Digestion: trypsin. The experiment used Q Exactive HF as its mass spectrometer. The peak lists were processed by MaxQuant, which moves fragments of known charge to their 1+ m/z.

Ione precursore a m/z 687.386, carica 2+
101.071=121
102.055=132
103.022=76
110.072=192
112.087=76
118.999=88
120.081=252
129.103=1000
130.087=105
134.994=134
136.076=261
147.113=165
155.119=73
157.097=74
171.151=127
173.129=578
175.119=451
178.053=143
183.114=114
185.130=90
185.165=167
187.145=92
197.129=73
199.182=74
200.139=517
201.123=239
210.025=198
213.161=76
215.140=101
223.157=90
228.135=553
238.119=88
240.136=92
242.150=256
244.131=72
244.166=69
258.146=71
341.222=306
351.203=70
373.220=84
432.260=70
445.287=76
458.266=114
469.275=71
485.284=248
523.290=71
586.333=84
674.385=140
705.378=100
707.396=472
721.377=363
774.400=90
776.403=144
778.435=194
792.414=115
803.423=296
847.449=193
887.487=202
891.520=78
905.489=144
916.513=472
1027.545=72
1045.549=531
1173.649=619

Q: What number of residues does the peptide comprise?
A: Residue count: 12.

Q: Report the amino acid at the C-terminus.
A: Residue: arginine (R).

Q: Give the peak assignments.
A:
- imm E, 102.055
- imm R-17, 112.087
- a2, 173.129
- y1, 175.119
- b2-18, 183.114
- b2, 201.123
- int. TGV-18, 240.136
- int. TGV, 258.146
- y4, 432.260
- b4, 458.266
- y9^2+, 523.290
- y6, 674.385
- y7, 803.423
- y8, 916.513
- y9-18, 1027.545
- y9, 1045.549
- y10, 1173.649

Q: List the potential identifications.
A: SIKELEELTGVR [firm]